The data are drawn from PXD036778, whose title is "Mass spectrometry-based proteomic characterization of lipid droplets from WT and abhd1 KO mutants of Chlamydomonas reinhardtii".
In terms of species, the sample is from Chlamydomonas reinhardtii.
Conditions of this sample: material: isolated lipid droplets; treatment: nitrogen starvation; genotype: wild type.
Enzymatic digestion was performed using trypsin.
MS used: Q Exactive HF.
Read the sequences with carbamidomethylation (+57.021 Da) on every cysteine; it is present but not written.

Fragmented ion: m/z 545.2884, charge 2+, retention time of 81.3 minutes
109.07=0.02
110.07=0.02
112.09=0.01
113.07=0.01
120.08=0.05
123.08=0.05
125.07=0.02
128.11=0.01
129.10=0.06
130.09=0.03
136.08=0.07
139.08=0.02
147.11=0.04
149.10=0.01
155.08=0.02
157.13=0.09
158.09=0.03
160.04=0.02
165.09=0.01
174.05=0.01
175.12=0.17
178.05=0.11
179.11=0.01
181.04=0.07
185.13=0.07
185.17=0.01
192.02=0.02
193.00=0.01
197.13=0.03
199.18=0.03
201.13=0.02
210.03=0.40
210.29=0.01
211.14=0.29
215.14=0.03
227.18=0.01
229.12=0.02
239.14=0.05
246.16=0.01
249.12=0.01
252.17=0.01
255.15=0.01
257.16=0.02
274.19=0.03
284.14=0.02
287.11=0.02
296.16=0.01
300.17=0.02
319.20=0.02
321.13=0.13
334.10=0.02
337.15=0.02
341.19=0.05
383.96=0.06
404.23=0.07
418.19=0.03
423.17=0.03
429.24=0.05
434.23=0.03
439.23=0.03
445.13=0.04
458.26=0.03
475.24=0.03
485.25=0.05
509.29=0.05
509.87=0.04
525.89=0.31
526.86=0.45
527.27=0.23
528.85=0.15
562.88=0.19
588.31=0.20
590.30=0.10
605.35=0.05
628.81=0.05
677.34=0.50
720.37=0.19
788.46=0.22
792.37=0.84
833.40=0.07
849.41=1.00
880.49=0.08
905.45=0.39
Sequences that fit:
#1 ALLDSWSAAR (confidence 0.99)
PTMs: none | Formula: C48H76N14O15 | Calculated mass: 1088.5615 Da | Mass error: +0.7 ppm | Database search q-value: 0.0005
Fragment assignments: 792.37: y7, 677.34: y6, 905.45: y8, 175.12: y1, 590.30: y5, 157.13: a2, 185.13: b2, 404.23: y4, 429.24: LLDS internal, 158.09: y1-NH3, 300.17: y3-NH3, 112.09: R-NH3 immonium, 246.16: y2